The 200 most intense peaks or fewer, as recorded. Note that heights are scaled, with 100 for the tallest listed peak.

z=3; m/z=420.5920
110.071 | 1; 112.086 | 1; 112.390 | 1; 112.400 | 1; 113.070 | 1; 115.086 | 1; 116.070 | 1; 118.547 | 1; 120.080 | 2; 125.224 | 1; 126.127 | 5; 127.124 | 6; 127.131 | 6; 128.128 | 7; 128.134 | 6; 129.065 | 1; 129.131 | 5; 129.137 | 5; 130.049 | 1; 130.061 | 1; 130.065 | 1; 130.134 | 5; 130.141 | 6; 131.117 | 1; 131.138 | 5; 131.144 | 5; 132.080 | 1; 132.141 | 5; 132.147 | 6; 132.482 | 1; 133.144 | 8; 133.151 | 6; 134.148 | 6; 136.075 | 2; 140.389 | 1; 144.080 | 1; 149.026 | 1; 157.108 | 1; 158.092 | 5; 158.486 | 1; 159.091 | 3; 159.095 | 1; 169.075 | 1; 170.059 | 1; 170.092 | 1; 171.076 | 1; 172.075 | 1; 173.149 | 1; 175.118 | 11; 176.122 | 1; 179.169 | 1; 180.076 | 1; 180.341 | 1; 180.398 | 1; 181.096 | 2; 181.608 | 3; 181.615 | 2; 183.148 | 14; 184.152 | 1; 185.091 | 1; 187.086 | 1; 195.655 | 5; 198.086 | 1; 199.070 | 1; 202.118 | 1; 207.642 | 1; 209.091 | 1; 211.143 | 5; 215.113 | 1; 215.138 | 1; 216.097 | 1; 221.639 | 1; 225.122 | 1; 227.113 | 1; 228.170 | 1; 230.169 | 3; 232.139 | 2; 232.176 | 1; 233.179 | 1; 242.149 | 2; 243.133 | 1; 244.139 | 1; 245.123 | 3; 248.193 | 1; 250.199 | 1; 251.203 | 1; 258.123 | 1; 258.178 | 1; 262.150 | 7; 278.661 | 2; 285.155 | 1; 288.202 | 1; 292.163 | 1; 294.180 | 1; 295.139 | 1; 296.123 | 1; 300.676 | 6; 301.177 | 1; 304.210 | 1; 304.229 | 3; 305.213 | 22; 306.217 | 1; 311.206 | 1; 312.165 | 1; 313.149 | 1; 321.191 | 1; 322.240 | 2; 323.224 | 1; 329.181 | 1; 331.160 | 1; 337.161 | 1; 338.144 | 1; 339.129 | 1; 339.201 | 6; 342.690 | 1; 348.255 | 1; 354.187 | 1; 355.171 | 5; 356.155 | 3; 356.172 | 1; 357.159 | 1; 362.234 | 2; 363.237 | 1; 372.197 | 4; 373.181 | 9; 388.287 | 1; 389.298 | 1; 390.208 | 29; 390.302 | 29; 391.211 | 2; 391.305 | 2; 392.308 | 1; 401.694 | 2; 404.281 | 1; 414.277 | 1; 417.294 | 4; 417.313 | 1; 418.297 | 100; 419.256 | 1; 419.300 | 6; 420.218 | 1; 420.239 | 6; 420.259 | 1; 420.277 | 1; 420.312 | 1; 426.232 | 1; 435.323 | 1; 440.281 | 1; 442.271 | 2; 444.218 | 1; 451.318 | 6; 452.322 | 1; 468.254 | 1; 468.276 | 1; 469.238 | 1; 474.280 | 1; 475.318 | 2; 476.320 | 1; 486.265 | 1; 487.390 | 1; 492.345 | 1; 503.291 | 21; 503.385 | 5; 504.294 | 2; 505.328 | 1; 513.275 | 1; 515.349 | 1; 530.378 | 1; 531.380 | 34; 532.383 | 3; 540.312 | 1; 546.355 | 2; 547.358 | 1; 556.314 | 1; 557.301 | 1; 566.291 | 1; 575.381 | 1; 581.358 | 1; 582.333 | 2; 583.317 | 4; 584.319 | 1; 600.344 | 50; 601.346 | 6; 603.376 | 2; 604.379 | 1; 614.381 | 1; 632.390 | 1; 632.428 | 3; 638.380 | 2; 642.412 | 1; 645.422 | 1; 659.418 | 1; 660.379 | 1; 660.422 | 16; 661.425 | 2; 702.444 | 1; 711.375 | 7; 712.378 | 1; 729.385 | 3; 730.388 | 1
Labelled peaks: 112.086 [Imm-R-NH3] | 126.127 [reporter] | 127.124 [reporter] | 127.131 [reporter] | 128.128 [reporter] | 128.134 [reporter] | 129.131 [reporter] | 129.137 [reporter] | 130.134 [reporter] | 130.141 [reporter] | 131.138 [reporter] | 131.144 [reporter] | 132.141 [reporter] | 132.147 [reporter] | 133.144 [reporter] | 133.151 [reporter] | 134.148 [reporter] | 157.108 [y1-H2O] | 158.092 [y1-NH3] | 159.095 [y1-NH3 M+1] | 175.118 [y1] | 176.122 [y1 M+1] | 183.148 [int PI-CO] | 184.152 [int PI-CO M+1] | 198.086 [int QS-H2O] | 211.143 [int PI] | 215.138 [int IE-CO] | 216.097 [int QS] | 225.122 [int IE-H2O] | 242.149 [int IQ] | 243.133 [int IE] | 244.139 [y2-H2O] | 245.123 [y2-NH3] | 262.150 [y2] | 292.163 [y5-NH3++] | 300.676 [y5++] | 301.177 [y5++ M+1] | 305.213 [intact tag] | 306.217 [intact tag M+1] | 329.181 [int IQS] | 339.201 [int PIQ] | 372.197 [y3-H2O] | 373.181 [y3-NH3] | 390.208 [y3] | 390.302 [a1] | 391.211 [y3 M+1] | 391.305 [a1 M+1] | 392.308 [a1 M+2] | 418.297 [b1] | 419.300 [b1 M+1] | 426.232 [int PIQS] | 486.265 [y4-NH3] | 503.291 [y4] | 503.385 [a2] | 504.294 [y4 M+1] | 531.380 [b2] | 532.383 [b2 M+1] | 582.333 [y5-H2O] | 583.317 [y5-NH3] | 584.319 [y5-NH3 M+1] | 600.344 [y5] | 601.346 [y5 M+1] | 632.428 [a3] | 642.412 [b3-H2O] | 660.422 [b3] | 661.425 [b3 M+1] | 711.375 [y6-H2O] | 712.378 [y6-H2O M+1] | 729.385 [y6] | 730.388 [y6 M+1]
Sequence: (tmtpro)-IIEPIQSR
ID confidence: secure
Formula: C50[13C]7H99N13[15N]2O16; Monoisotopic mass: 1258.7570 Da; Precursor mass error: -2.2 ppm; Matched intensity: 79%; Bonds covered: 7 of 7; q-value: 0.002; Protein: Replication factor C subunit 2 (RFC2, P35250); Organism: Homo sapiens; Observed mass: 1258.754 Da; Order not shown by the fragments: none

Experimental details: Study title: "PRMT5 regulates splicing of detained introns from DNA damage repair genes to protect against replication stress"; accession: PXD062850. In terms of species, the sample is from Homo sapiens. Experimental condition: material: Merkel cell carcinoma cells. Enzymatic digestion was performed using trypsin. Mass spectrometer Orbitrap Eclipse, fragmentation HCD.